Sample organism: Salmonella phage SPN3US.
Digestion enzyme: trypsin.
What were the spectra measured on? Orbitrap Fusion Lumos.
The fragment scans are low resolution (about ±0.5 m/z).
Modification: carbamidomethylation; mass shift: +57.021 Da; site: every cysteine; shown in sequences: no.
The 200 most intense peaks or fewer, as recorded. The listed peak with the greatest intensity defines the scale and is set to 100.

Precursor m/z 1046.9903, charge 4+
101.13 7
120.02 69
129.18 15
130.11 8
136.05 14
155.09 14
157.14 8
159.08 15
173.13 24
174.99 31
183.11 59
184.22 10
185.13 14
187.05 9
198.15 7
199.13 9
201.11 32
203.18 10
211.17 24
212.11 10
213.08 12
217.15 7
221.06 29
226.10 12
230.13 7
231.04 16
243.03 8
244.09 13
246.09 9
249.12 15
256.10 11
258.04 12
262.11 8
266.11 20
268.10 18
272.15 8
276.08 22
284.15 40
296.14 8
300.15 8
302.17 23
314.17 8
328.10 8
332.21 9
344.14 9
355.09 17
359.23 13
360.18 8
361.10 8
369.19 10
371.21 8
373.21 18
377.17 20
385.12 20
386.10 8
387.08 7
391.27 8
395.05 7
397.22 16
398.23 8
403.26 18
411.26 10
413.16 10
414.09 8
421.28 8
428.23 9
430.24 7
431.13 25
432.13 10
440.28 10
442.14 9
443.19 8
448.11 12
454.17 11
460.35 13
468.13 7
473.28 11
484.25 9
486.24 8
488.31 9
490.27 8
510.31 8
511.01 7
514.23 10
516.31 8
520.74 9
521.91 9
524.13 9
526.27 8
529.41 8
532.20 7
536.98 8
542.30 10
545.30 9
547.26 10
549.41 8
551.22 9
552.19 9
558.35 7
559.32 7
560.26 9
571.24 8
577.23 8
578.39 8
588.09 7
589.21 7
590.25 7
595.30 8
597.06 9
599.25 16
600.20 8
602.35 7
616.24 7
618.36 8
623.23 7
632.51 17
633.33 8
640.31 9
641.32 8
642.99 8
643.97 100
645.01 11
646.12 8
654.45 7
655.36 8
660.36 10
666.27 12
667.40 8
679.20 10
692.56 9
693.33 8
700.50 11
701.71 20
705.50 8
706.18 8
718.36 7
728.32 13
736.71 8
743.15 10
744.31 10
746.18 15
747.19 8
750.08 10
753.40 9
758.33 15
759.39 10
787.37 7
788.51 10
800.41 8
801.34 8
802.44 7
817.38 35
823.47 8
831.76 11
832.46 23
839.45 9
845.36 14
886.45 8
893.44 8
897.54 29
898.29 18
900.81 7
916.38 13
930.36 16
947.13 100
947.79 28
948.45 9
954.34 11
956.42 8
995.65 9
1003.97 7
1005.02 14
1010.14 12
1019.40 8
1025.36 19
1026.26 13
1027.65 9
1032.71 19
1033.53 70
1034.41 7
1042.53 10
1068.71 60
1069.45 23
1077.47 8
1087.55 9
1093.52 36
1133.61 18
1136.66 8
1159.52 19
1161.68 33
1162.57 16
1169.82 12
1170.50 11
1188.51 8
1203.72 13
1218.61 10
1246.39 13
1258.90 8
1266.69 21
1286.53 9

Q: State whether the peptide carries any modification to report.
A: No, none.

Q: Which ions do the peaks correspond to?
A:
| m/z | ion |
|---|---|
| 174.99 | y1 +R |
| 558.35 | y4 +INR |
| 1042.53 | y8 |
| 643.97 | y10^2 +MI |
| 947.13 | y15^2 |
| 1068.71 | y18^2 +AGD |
| 1161.68 | y20^2 +GE |
| 1266.69 | y22^2 +PL |
| 1093.52 | y28^3 |
| 201.11 | b2 +EA |
| 302.17 | b3 +T |
| 577.23 | b5 +FQ |
| 183.11 | b2-18 |
| 284.15 | b3-18 |
| 173.13 | a2 |
| 120.02 | immonium F |
| 136.05 | immonium Y |

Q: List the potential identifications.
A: EATFQTTEPTRDEFPLGEAGDVMFNDMIASYYINRR (confidence 99%)

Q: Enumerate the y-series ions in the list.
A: y1, y4, y8, y10, y15, y18, y20, y22 and y28.

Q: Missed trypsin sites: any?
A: 2 missed, following R11 and R35.

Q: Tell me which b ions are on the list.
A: b2, b3 and b5.

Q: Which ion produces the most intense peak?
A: The ion observed at m/z 947.13 is y15^2. It represents the last 15 residues (VMFNDMIASYYINRR), charge 2+.